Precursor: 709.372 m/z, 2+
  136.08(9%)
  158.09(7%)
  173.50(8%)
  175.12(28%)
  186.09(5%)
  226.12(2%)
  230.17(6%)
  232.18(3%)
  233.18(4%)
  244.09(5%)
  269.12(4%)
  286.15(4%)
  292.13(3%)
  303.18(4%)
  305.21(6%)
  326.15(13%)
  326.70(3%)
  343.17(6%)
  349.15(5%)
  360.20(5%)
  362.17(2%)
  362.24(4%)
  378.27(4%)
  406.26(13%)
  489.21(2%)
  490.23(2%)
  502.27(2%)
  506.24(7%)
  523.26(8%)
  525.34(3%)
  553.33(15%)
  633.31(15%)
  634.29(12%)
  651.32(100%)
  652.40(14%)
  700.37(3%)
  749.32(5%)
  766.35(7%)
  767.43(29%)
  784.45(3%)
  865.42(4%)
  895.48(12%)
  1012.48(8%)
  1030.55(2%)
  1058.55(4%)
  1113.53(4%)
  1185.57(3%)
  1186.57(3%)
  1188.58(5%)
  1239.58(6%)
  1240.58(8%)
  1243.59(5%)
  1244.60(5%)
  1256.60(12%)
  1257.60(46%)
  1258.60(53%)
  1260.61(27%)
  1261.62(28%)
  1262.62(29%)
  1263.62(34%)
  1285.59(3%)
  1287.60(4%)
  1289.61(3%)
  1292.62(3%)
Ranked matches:
  [TMTpro]-TFVDQYGQR [99%]
Elemental formula: C57[13C]7H97N15[15N]2O19 | Calculated monoisotopic mass: 1416.7322 Da | Intensity explained: 49% | Bonds covered: 8 of 8 | Species: Rattus norvegicus | Residues whose order the peaks leave open: none
Assignments: 175.12 y1 | 303.18 y2 | 360.20 y3 | 523.26 y4 | 651.32 y5 | 766.35 y6 | 865.42 y7 | 1012.48 y8 | 406.26 b1 | 553.33 b2 | 652.40 b3 | 767.43 b4 | 895.48 b5 | 1058.55 b6 | 158.09 y1-NH3 | 286.15 y2-NH3 | 343.17 y3-NH3 | 506.24 y4-NH3 | 634.29 y5-NH3 | 749.32 y6-NH3 | 378.27 a1 | 525.34 a2 | 1030.55 a6 | 700.37 p-H2O++ | 186.09 internal-GQ | 244.09 internal-DQ | 292.13 internal-QY | 349.15 internal-QYG | 362.17 internal-FVD | 490.23 internal-FVDQ | 136.08 imm Y | 305.21 tag ion

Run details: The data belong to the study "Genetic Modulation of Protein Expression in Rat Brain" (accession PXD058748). The sample analysed here came from Rattus norvegicus. Digestion protease: trypsin. MS/MS on Orbitrap Fusion, fragmentation by HCD.